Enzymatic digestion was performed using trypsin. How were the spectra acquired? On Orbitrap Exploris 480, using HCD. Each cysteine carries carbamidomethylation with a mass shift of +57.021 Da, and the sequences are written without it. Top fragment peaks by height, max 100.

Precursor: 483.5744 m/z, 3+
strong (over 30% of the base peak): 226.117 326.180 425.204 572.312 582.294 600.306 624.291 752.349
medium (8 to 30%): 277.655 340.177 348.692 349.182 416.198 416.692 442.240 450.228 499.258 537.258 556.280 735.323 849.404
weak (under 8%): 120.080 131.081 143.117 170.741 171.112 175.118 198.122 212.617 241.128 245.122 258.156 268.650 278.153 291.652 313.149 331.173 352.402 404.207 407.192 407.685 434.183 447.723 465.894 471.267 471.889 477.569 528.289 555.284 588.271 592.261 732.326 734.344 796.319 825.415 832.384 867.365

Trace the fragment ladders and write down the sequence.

Given a precursor m/z of 483.5744 and a charge of 3+, the neutral mass equals 1447.701 Da.

y ions: C-terminus first, starting mass water plus a proton (19.018):
y1 175.118: +156.100 = R
y3 349.182: +174.064 = maybe S + S
y4 450.228: +101.046 = T
y5 537.258: +87.030 = S
y6 624.291: +87.033 = S
y7 752.349: +128.058 = Q
y8 849.404: +97.055 = P
Subtracting the last y ion from MH+: 599.30 = a gap that this step does not resolve

b ladder, starting at 1.007 for a proton, read from the N-terminus:
b2 258.156: +257.149 = a gap that could be E + K, or R + T
b4 442.240: +184.084 = a gap that could be P + S
b5 499.258: +57.018 = G
b6 600.306: +101.048 = T
b8 825.415: +225.109 = a gap that could be P + Q

Reading, N- to C-terminus: <257.149><184.084>GTPQSST<174.064>R (unresolved stretches are given as masses).

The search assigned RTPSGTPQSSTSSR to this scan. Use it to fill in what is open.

257.149 = RT (calculated 257.149)
184.084 = PS (calculated 184.085)
174.064 = SS (calculated 174.064)
The peptide's calculated mass is 1447.702 Da.

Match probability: 99%
Identified fragments: 600.306 (b6), 624.291 (y6), 425.204 (y8(2+)), 752.349 (y7), 226.117 (PQ internal), 572.312 (a6), 582.294 (b6-H2O), 416.692 (y8-NH3(2+)), 499.258 (b5), 537.258 (y5), 735.323 (y7-NH3), 849.404 (y8), 349.182 (y3), 450.228 (y4), 416.198 (y8-H2O(2+)), 442.240 (b4), 340.177 (b7-H2O(2+)), 404.207 (b8-H2O(2+)), 734.344 (y7-H2O), 175.118 (y1), 198.122 (PQ-CO internal), 825.415 (b8), 331.173 (y3-H2O), 832.384 (y8-NH3), 477.569 (prec-H2O(3+)), 241.128 (b2-NH3), 258.156 (b2), 313.149 (PQS internal), 447.723 (b9-H2O(2+)), 291.652 (b6-H2O(2+)), 471.267 (a5), 245.122 (y2-NH3), 212.617 (b4-H2O(2+))